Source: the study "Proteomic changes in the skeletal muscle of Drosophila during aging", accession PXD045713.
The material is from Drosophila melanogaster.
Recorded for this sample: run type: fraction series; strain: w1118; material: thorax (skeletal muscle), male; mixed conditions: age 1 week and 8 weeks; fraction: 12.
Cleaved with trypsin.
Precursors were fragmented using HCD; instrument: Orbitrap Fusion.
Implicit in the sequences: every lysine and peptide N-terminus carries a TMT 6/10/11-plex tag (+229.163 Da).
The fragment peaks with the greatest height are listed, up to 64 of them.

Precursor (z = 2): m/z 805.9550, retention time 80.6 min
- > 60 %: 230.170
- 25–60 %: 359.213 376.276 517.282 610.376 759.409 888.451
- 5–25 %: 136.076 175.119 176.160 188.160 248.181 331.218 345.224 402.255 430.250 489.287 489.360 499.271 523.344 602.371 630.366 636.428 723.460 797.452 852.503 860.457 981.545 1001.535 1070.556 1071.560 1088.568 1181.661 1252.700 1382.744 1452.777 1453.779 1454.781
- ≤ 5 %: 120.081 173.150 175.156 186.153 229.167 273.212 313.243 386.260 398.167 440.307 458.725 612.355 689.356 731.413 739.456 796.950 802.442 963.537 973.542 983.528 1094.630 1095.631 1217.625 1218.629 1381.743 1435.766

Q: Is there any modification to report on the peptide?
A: None.

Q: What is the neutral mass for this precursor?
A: Take the m/z, subtract 1.00728, multiply what remains by 2, and you get 1609.895 Da.

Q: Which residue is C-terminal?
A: Lysine (K).

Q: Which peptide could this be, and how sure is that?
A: EASIEELSFK - confident

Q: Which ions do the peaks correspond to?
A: 120.081 = F immonium, 230.170 = cleaved tag, 331.218 = a1, 359.213 = b1, 376.276 = y1, 402.255 = a2, 430.250 = b2, 489.287 = a3, 499.271 = b3-H2O, 517.282 = b3, 523.344 = y2, 602.371 = a4, 610.376 = y3, 612.355 = b4-H2O, 630.366 = b4, 723.460 = y4, 731.413 = a5, 759.409 = b5, 796.950 = precursor-H2O^2+, 852.503 = y5, 860.457 = a6, 888.451 = b6, 963.537 = y6-H2O, 973.542 = a7, 981.545 = y6, 983.528 = b7-H2O, 1001.535 = b7, 1070.556 = b8-H2O, 1071.560 = b8-H2O isotope, 1088.568 = b8, 1094.630 = y7, 1095.631 = y7 isotope, 1181.661 = y8, 1217.625 = b9-H2O, 1218.629 = b9-H2O isotope, 1252.700 = y9

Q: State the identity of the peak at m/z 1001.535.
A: The signal at m/z 1001.535 corresponds to b7, namely the first 7 residues (EASIEEL), charge 1+.

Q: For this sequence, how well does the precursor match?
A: The calculated value is m/z 805.9557, and the resulting error is -0.9 ppm.